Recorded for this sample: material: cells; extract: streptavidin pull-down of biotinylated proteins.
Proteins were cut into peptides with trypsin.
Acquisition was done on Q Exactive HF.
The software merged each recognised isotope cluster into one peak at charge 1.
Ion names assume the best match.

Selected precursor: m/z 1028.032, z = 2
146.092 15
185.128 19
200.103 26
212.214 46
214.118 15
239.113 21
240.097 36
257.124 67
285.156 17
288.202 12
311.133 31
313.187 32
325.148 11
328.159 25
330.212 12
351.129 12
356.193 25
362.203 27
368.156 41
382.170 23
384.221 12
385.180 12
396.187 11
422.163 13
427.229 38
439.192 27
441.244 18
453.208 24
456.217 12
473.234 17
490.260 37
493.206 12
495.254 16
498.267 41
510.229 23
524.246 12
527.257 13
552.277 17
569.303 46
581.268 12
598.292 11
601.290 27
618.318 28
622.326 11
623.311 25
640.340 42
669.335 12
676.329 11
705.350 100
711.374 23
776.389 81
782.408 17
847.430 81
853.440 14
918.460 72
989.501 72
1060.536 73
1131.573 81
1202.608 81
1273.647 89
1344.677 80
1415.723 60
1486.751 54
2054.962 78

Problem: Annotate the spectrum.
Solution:
| m/z | ion |
|---|---|
| 362.20 | y4 |
| 490.26 | y5 +Q |
| 618.32 | y6 +Q |
| 705.35 | y7 +S |
| 776.39 | y8 +A |
| 847.43 | y9 +A |
| 918.46 | y10 +A |
| 989.50 | y11 +A |
| 495.25 | y11++ |
| 1060.54 | y12 +A |
| 1131.57 | y13 +A |
| 1202.61 | y14 +A |
| 1273.65 | y15 +A |
| 1344.68 | y16 +A |
| 1415.72 | y17 +A |
| 1486.75 | y18 +A |
| 185.13 | b2 +LA |
| 313.19 | b3 +Q |
| 441.24 | b4 +Q |
| 569.30 | b5 +Q |
| 640.34 | b6 +A |
| 711.37 | b7 +A |
| 782.41 | b8 +A |
| 473.23 | y5-NH3 |
| 601.29 | y6-NH3 |
| 552.28 | b5-NH3 |
| 622.33 | b6-H2O |
| 623.31 | b6-NH3 |
| 200.10 | internal AQ |
| 214.12 | internal AAA |
| 257.12 | internal QQ |
| 285.16 | internal AAAA |
| 328.16 | internal AQQ |
| 385.18 | internal QQQ |
| 456.22 | internal AQQQ |

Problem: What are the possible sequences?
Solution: LAQQQAAAAAAAAAAASQQGSAK
Est. probability: 99%

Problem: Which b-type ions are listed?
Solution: b2, b3, b4, b5, b6, b7 and b8.

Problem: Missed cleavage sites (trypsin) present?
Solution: It has none.